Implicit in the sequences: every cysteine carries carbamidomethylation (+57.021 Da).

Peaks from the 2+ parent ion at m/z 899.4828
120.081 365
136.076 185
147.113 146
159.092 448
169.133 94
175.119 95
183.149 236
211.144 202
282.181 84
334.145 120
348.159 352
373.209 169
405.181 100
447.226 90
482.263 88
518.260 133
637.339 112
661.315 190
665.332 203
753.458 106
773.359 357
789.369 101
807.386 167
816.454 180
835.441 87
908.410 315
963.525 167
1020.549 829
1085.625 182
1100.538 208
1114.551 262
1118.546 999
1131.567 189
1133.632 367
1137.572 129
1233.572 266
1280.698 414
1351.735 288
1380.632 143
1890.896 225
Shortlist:
1. LAM[Dioxidation]VAFLGFAVQAAATGK, 40%
Measured neutral mass: 1796.951 Da
Matched peaks: 147.113 y1, 816.454 y9, 963.525 y10, 482.263 y10++, 1020.549 y11, 1133.632 y12, 1280.698 y13, 1351.735 y14, 348.159 b3, 447.226 b4, 518.260 b5, 665.332 b6, 835.441 b8, 637.339 a6, 334.145 internal AM[Dioxidation]V, 405.181 internal AM[Dioxidation]VA, 120.081 imm F

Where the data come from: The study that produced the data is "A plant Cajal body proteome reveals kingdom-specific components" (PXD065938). Source species: Nicotiana benthamiana. Experimental condition: material: leaf nuclear fractions and isolated Cajal bodies; extract: fluorescence-activated sorted nuclei and particles, crosslink reversed; method: label-free, Orbitrap Exploris 480, top20 HCD; pooled peak list. The proteins had been digested by trypsin. Note that fragments of known charge are reported as if singly charged.